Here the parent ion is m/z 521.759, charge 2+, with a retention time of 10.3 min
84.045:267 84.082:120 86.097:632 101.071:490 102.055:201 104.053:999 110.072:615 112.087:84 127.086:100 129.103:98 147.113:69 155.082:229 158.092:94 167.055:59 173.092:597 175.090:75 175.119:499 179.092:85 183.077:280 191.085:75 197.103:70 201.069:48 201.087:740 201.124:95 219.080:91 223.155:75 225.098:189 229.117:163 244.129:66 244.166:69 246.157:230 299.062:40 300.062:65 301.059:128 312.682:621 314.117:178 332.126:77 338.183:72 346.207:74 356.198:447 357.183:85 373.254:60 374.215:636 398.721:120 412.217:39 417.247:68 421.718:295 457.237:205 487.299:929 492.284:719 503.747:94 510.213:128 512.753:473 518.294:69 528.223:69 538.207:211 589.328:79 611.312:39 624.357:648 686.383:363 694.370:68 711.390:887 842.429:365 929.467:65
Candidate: EAMSHIQAR
Posterior probability: 99%
Modified residues: none
Molecular formula: C42H71N15O14S
Theoretical neutral mass: 1041.5026 Da
Share of listed intensity explained: 77%
Backbone bonds with an ion: 8 of 8
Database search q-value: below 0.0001
Order taken from the database: none
Assignments: immonium E-H2O = 84.045, immonium L/I = 86.097, immonium Q = 101.071, a1+ = 102.055, immonium M = 104.053, immonium H = 110.072, immonium R-NH3 = 112.087, y1-NH3+ = 158.092, a2+ = 173.092, y1+ = 175.119, b2-H2O+ = 183.077, internal-MS-CO = 191.085, internal-SH-CO = 197.103, internal-MS-H2O = 201.069, b2+ = 201.087, internal-MS = 219.080, internal-SH = 225.098, y2+ = 246.157, y5++ = 312.682, b3-H2O+ = 314.117, b3+ = 332.126, internal-SHI = 338.183, y6++ = 356.198, y3+ = 374.215, y7++ = 421.718, y8++ = 457.237, y4+ = 487.299, prec-H2O++ = 512.753, b5-H2O+ = 538.207, y5+ = 624.357, y6+ = 711.390, y7+ = 842.429
Likely also present: IDQPATAAQK (2+, m/z 521.78): y1+ = 147.113, b2+ = 229.117, y3+ = 346.207, y4+ = 417.247, y5+ = 518.294, y6+ = 589.328, y7+ = 686.383, y9+ = 929.467

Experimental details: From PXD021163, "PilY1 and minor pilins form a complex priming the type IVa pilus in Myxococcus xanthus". The analysed material came from Myxococcus xanthus DK 1622. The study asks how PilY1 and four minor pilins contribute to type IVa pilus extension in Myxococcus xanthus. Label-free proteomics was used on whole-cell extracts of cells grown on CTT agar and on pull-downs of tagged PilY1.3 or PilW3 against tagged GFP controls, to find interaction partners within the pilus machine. The sample: strain: DK1622 derivative. The protease here was trypsin. The instrument in this experiment was Q Exactive.